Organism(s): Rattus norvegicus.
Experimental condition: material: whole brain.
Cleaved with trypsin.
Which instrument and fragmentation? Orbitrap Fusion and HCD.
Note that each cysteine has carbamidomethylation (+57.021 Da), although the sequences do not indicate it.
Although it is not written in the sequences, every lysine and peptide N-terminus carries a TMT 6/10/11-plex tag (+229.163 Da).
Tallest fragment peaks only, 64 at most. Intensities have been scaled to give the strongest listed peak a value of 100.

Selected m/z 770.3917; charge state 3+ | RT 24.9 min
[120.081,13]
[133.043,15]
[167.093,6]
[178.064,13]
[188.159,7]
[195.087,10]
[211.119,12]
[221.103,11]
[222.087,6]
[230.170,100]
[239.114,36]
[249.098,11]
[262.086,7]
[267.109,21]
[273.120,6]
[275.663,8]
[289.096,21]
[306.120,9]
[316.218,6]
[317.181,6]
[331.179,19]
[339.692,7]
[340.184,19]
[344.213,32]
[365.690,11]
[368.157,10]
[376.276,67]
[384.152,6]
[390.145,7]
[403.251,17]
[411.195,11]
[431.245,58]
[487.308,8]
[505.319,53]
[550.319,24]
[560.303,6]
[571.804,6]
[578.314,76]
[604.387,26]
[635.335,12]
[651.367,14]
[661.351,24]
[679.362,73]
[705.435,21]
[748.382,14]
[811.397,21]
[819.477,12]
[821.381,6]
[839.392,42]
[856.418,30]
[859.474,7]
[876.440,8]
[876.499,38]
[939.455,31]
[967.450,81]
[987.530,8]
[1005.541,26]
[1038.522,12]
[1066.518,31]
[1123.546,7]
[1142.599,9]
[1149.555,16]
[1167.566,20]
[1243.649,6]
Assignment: NSFTCQVTHEGNTVEK [99%]
Modifications: only the fixed ones
Monoisotopic mass: 2308.1523 Da
Error: +0.4 ppm
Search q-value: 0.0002
Assignments: 120.081: imm. F; 133.043: imm. C(cam); 211.119: internal-TH-CO; 221.103: internal-TH-H2O; 230.170: cleaved tag; 239.114: internal-TH; 249.098: internal-HE-H2O; 262.086: internal-TC; 267.109: internal-HE; 273.120: internal-GNT; 289.096: internal-CQ; 316.218: a1; 344.213: b1; 368.157: internal-THE; 376.276: y1; 390.145: internal-TCQ; 403.251: a2; 431.245: b2; 487.308: y2-H2O; 505.319: y2; 550.319: a3; 560.303: b3-H2O; 571.804: y8²⁺; 578.314: b3; 604.387: y3; 651.367: a4; 661.351: b4-H2O; 679.362: b4; 705.435: y4; 811.397: a5; 819.477: y5; 821.381: b5-H2O; 839.392: b5; 859.474: y6-NH3; 876.499: y6; 939.455: a6; 967.450: b6; 987.530: y7-H2O; 1005.541: y7; 1038.522: a7; 1066.518: b7; 1142.599: y8; 1149.555: b8-H2O; 1167.566: b8; 1243.649: y9